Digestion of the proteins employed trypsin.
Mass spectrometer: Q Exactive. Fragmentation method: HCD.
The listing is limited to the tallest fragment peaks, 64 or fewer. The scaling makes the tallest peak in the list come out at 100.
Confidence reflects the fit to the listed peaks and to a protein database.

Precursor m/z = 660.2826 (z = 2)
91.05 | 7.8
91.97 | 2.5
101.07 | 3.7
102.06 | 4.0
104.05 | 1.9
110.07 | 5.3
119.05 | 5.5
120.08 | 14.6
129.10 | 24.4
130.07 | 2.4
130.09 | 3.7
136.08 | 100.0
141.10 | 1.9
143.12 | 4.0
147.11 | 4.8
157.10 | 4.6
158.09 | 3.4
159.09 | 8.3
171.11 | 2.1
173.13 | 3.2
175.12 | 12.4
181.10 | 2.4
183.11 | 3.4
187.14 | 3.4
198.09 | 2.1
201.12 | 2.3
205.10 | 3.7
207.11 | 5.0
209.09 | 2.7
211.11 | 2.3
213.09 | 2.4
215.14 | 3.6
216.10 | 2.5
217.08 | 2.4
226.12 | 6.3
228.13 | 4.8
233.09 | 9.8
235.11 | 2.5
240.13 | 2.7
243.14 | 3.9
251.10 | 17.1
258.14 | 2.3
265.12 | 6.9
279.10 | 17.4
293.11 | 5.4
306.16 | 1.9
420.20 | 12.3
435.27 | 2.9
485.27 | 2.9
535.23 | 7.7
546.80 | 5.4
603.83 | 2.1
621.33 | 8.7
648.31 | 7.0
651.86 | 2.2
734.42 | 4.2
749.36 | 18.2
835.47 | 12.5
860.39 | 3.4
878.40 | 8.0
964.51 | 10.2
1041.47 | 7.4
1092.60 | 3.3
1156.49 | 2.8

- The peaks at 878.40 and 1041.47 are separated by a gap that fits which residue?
  The match is tyrosine (Y): gap 163.07, residue mass 163.06.

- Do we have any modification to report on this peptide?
  No modifications to list.

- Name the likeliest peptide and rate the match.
  YDYETLDNMR
Conf.: confident, 99%

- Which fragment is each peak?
  - y1, 175.12
- y2, 306.16
- y3, 420.20
- y4, 535.23
- y5, 648.31
- y6, 749.36
- y7, 878.40
- y8, 1041.47
- y9, 1156.49
- b2, 279.10
- y1-NH3, 158.09
- y7-H2O, 860.39
- a2, 251.10
- TL-CO internal, 187.14
- TL internal, 215.14
- YE-CO internal, 265.12
- YE internal, 293.11
- E immonium, 102.06
- M immonium, 104.05
- Y immonium, 136.08

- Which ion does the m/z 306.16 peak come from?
  What appears at m/z 306.16 is y2, namely the last 2 residues (MR), charge 1+.

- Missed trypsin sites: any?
  There are none.

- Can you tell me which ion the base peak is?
  The ion at m/z 136.08 is Y immonium, corresponding to the immonium ion of tyrosine.